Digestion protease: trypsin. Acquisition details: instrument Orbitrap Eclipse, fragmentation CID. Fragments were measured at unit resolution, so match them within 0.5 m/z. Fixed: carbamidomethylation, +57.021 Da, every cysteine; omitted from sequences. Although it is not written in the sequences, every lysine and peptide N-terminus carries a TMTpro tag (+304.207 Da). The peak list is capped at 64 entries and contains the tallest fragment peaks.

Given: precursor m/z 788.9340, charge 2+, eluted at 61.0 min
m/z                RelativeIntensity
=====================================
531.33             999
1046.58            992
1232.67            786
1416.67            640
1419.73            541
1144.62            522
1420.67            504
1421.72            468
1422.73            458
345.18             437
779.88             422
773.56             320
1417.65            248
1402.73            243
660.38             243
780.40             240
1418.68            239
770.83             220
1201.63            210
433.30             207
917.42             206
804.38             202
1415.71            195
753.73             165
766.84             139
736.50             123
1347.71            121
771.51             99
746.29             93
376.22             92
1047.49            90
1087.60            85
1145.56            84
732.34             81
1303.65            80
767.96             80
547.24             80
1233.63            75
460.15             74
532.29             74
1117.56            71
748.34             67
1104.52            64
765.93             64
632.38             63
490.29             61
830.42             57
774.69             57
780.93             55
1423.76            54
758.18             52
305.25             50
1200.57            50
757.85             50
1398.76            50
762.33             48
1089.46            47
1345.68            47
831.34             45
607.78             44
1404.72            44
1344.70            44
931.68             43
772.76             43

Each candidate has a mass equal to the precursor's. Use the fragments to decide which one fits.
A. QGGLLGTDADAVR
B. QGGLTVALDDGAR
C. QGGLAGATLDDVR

The answer is A.

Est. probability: 99%
Assignments:
  345.18 y3
  433.30 b1
  460.15 y4
  490.29 b2
  531.33 y5
  532.29 y5+i
  547.24 b3
  632.38 a4
  660.38 b4
  773.56 b5
  774.69 b5+i
  779.88 prec-18^2
  804.38 y8
  830.42 b6
  917.42 y9
  931.68 b7
  1046.58 b8
  1047.49 b8+i
  1087.60 y11
  1117.56 b9
  1144.62 y12
  1145.56 y12+i
  1232.67 b10
  1233.63 b10+i
  1303.65 b11
  1402.73 b12